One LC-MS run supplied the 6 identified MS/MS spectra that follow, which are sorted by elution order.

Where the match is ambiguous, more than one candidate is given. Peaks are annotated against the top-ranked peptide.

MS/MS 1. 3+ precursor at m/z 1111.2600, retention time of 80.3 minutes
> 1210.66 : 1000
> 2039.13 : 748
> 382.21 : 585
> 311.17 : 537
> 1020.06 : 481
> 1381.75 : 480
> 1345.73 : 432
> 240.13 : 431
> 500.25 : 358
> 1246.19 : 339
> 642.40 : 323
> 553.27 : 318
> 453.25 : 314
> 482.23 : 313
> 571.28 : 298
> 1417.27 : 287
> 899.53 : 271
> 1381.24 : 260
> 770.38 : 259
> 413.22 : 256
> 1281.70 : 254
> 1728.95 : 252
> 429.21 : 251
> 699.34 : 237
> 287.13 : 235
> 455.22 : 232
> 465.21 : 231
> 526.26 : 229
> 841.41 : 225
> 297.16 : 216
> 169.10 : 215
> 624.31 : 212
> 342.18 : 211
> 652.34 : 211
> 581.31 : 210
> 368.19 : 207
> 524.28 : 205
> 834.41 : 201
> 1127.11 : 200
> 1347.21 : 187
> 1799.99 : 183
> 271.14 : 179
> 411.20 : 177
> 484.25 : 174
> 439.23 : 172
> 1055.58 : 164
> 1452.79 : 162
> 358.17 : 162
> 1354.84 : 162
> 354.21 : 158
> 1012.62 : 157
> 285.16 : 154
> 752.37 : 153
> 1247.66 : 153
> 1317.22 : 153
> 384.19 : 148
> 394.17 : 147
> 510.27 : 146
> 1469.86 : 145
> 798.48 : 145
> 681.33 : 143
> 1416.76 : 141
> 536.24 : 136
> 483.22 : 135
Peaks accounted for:
y7	642.40
y9	798.48
y10	899.53
y11	1012.62
y14	1354.84
y15	1469.86
y18	1728.95
y19	1799.99
y22	2039.13
y22^2+	1020.06
y23^2+	1055.58
y27^2+	1210.66
y28^2+	1246.19
y29^2+	1281.70
y30^2+	1317.22
y31^2+	1345.73
y32^2+	1381.24
y33^2+	1416.76
b5	429.21
b6	500.25
b7	571.28
b9	699.34
b10	770.38
b11	841.41
b5-H2O	411.20
b6-H2O	482.23
b6-NH3	483.22
b7-H2O	553.27
b8-H2O	624.31
b9-H2O	681.33
b10-H2O	752.37
internal AP	169.10
internal AAP	240.13
internal QAA	271.14
internal AAAA	285.16
internal TGQ	287.13
internal GPAA	297.16
internal AAAP	311.17
internal QAAA	342.18
internal ATGQ	358.17
internal PAAAG	368.19
internal PAAAA	382.21
internal PAAAGS	455.22
y32^2+ isotope	1381.75
y33^2+ isotope	1417.27
What it could be:
1. AATGQAAAGAAAPAAAAPAAAGSDDLTKITGVGPAAAKK, 90%
Calculated mass: 3330.7532 Da
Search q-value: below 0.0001

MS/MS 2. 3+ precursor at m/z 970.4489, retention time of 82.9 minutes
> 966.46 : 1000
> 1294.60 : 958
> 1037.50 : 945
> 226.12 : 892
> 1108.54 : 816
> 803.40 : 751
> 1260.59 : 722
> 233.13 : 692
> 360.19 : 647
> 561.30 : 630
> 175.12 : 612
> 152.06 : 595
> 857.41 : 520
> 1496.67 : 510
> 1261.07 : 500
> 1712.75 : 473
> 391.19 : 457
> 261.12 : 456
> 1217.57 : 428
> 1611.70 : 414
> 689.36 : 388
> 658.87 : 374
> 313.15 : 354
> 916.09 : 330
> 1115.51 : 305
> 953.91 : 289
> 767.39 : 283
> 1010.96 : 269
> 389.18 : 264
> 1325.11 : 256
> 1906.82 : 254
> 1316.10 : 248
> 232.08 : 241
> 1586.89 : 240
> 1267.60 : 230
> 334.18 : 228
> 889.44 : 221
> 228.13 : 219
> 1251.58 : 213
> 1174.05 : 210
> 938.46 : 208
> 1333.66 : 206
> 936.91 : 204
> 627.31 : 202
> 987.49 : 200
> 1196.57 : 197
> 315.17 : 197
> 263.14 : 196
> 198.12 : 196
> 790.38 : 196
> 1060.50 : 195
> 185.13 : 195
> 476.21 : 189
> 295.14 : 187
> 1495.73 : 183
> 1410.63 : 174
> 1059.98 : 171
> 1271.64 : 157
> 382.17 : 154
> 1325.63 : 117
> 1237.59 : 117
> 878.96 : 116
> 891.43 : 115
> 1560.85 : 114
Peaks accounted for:
y1	175.12
y3	391.19
y5	561.30
y6	689.36
y7	803.40
y8	966.46
y9	1037.50
y10	1108.54
y11	1237.59
y12	1294.60
y14	1496.67
y15	1611.70
y16	1712.75
y18	1906.82
y18^2+	953.91
y20^2+	1059.98
y24^2+	1260.59
b2	261.12
b3	389.18
b4	476.21
b7	790.38
b8	889.44
y21-NH3^2+	1115.51
y24-H2O^2+	1251.58
y25-NH3^2+	1316.10
a2	233.13
internal PQ-CO	198.12
internal PQ	226.12
internal VQ	228.13
internal PQS-H2O	295.14
internal PQS	313.15
internal SVQ	315.17
internal PQSSVQ	627.31
What it could be:
1. YPQSSVQVIGHTDSDGEAAYNQGLSER as its M+1 isotope, 90%
Calculated mass: 2907.3271 Da

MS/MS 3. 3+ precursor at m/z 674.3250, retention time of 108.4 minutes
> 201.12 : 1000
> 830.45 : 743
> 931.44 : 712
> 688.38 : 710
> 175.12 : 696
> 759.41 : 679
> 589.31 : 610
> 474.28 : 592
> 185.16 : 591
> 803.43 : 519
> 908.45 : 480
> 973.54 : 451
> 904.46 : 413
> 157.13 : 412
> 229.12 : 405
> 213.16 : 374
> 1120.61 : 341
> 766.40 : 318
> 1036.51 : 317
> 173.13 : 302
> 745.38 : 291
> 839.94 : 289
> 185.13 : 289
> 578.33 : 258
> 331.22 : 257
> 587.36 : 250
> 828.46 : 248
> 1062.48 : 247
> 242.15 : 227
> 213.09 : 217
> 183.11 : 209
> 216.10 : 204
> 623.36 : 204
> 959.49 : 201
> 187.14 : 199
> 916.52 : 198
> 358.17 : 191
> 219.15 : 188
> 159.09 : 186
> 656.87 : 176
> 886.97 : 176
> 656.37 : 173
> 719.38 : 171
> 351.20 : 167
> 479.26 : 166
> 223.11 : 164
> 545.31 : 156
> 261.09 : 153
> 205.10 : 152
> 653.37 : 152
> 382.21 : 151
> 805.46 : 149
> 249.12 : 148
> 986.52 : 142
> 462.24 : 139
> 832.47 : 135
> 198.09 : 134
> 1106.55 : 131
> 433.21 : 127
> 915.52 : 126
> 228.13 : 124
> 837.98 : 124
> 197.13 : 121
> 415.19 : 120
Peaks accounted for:
y1	175.12
y3	474.28
y4	589.31
y5	688.38
y6	759.41
y7	830.45
y8	959.49
b9	931.44
b10	1062.48
b2-NH3	183.11
internal AAV	242.15
Imm-W	159.09
What it could be:
1. KALTETDGDMEAAVDWLR, 90%
Calculated mass: 2019.9572 Da
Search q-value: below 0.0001
Apparently also in the isolation window: EVFGIDTPMLVK (2+, m/z 674.86): b2 229.12, b4 433.21, y5 587.36, y7 803.43, y8 916.52, y9 973.54, y10 1120.61

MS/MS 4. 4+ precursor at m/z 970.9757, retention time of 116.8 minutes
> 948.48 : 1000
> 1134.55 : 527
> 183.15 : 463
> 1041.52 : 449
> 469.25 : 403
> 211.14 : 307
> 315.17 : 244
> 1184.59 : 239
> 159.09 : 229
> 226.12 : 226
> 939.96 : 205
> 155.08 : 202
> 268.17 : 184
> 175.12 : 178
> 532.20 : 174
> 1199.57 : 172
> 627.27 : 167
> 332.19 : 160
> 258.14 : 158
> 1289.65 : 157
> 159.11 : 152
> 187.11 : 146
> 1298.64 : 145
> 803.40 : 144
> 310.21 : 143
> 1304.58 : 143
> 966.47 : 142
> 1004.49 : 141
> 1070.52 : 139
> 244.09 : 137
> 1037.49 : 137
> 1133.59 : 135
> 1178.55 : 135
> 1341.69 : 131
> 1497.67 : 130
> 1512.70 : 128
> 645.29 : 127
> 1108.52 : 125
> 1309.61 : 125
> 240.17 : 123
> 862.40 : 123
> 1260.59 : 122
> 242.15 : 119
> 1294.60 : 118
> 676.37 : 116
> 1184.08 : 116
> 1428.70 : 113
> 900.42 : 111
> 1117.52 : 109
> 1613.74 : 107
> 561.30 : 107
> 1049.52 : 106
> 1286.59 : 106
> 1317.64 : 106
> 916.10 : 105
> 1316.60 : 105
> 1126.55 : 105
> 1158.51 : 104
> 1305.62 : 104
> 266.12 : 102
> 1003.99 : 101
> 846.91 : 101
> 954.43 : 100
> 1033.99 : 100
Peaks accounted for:
y3	332.19
y4	469.25
y9	1133.59
y11	1341.69
y17^2+	948.48
y19^2+	1041.52
y20^2+	1134.55
y21^2+	1184.08
y24^2+	1317.64
b2	187.11
b3	258.14
b9	862.40
b14	1304.58
y3-NH3	315.17
y17-NH3^2+	939.96
y18-H2O^2+	1003.99
y18-NH3^2+	1004.49
b12-H2O	1158.51
b14-H2O	1286.59
b16-NH3	1497.67
a2	159.11
parent-H2O^4+	966.47
internal GP	155.08
internal PI-CO	183.15
internal PI	211.14
internal AGP	226.12
internal QL	242.15
internal DQ	244.09
internal QH	266.12
internal GPI	268.17
internal PIV	310.21
Imm-W	159.09
What it could be:
1. SVAM[Oxidation]DGTALDQAAGPIVWGEPGTNGQHAFYQLIHQGK, 90%
Calculated mass: 3879.8639 Da
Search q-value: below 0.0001

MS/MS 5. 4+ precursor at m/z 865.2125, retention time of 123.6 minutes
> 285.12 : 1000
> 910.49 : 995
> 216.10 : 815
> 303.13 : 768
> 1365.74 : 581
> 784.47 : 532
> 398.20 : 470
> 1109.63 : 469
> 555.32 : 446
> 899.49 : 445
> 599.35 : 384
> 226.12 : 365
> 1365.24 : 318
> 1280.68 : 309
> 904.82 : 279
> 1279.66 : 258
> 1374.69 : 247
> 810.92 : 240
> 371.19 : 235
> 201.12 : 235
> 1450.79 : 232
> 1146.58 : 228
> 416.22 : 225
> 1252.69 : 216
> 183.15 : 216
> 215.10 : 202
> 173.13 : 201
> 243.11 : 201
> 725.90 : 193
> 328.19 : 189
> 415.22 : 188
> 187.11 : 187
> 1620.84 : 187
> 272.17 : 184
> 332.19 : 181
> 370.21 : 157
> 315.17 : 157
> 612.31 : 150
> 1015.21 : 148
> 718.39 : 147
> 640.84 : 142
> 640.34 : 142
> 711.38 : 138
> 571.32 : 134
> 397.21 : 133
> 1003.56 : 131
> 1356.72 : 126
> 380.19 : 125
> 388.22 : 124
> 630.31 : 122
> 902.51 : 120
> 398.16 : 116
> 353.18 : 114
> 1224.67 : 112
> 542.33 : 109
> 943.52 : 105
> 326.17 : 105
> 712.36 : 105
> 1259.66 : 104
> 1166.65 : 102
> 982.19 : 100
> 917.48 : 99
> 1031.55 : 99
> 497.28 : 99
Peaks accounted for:
y3	332.19
y5	542.33
y6	599.35
y8	784.47
y9	899.49
y11	1109.63
y11^2+	555.32
y13	1280.68
y13^2+	640.84
y15	1450.79
y15^2+	725.90
y23^2+	1166.65
y25^2+	1252.69
y27^2+	1365.24
y27^3+	910.49
y28^3+	943.52
b2	216.10
b3	303.13
b4	416.22
b6	630.31
b32^2+	1620.84
y2-NH3	201.12
y3-NH3	315.17
y27-NH3^2+	1356.72
b3-H2O	285.12
b4-H2O	398.20
b5-H2O	497.28
b6-H2O	612.31
b7-H2O	711.38
b7-NH3	712.36
a4	388.22
internal VD-CO	187.11
internal VD	215.10
internal PQ	226.12
internal PID	326.17
internal VVDG	371.19
internal PQGD	398.16
internal SIVD	415.22
y27^2+ isotope	1365.74
What it could be:
1. TNSIVDVPQGDELLGRVVDGLGNPIDGKGPINAK, 90%
Calculated mass: 3456.8213 Da
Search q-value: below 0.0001
Apparently also in the isolation window: AGNIDLDEALFGLEPR (2+, m/z 865.45): b3 243.11, y2 272.17, y5 571.32, y6 718.39, y8 902.51, y9 1031.55, y10 1146.58, y11 1259.66, y12 1374.69

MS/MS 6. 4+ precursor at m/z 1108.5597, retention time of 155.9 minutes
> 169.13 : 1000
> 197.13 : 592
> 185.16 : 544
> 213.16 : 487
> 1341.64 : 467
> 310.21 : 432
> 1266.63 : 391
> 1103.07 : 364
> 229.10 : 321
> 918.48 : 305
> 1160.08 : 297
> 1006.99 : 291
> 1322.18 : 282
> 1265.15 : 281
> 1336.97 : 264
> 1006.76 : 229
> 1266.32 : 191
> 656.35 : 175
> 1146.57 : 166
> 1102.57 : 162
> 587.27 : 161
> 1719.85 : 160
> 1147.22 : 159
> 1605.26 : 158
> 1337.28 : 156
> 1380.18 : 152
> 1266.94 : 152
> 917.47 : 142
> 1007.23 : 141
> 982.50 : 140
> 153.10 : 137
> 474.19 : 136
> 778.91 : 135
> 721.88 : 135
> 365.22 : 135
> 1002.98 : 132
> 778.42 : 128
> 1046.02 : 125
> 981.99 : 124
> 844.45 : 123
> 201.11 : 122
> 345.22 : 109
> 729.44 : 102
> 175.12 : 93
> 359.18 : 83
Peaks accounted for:
y1	175.12
y3	345.22
y6	729.44
y6^2+	365.22
y12^2+	656.35
y13^2+	721.88
y14^2+	778.42
y16^2+	917.47
y17^2+	981.99
y18^2+	1046.02
y19^2+	1102.57
y20^2+	1160.08
y22^2+	1265.15
y23^2+	1322.18
y29^2+	1605.26
y36^3+	1341.64
b2	213.16
b3	310.21
a2	185.16
internal PV-CO	169.13
internal PV	197.13
internal PM-CO	201.11
internal PM	229.10
internal MNI	359.18
internal PMMN	474.19
internal PMMNI	587.27
y19^2+ isotope	1103.07
What it could be:
1. VLPVPMMNIINGGEHADNPIDIQEFMIMPVAAEDIRDAVR, 90%
Calculated mass: 4430.1895 Da
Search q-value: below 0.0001

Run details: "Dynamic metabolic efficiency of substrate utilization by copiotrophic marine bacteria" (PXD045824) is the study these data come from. Species listed for the study: Alteromonas macleodii and Ruegeria pomeroyi DSS-3. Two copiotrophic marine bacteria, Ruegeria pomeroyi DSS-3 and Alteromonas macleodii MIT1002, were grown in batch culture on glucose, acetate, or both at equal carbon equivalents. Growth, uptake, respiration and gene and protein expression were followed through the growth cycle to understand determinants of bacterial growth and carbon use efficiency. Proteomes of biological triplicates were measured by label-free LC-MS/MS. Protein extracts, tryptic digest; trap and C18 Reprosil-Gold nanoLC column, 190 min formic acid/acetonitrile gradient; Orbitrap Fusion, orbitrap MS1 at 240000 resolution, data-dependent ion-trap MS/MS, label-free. Conditions of this sample: strain: DSS-3; material: cells; medium: glucose + acetate. The digestion used trypsin. The data come from Orbitrap Fusion.